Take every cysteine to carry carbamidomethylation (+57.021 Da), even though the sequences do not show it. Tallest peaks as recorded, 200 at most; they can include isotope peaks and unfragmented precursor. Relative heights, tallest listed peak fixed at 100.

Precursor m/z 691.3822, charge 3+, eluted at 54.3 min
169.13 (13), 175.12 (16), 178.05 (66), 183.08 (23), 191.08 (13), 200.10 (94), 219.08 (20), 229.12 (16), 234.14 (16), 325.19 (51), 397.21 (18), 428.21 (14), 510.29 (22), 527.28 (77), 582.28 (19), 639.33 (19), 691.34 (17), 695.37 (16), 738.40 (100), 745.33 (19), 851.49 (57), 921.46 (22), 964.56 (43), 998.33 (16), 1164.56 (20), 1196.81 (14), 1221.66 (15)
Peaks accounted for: 234.14 (y2 +SK), 397.21 (y3 +Y), 510.29 (y4 +L), 639.33 (y5 +E), 738.40 (y6 +V), 851.49 (y7 +I), 964.56 (y8 +L), 200.10 (b2 +AQ), 428.21 (b4 +ID), 527.28 (b5 +V), 1221.66 (b11), 183.08 (b2-NH3), 229.12 (internal ID), 325.19 (internal PVQ), 582.28 (internal PVQEQ), 695.37 (internal PVQEQL)
Sequence: AQIDVPVQEQLIVELYSK (0.99)
PTMs: none; Theoretical neutral mass: 2071.1201 Da; Bonds covered: 10 of 17; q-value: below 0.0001; Observed mass: 2071.125 Da; Order not fixed by the main ion series: A1-Q2, I3-D4, P6-Q10, S17-K18

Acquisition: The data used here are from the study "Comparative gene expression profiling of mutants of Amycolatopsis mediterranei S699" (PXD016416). The specimen is from Amycolatopsis mediterranei S699. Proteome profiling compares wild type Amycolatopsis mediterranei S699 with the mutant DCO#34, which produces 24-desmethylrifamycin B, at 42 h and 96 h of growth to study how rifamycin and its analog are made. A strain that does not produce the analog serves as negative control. The sample: material: cells. The digest was prepared with trypsin. Spectra were acquired on Q Exactive.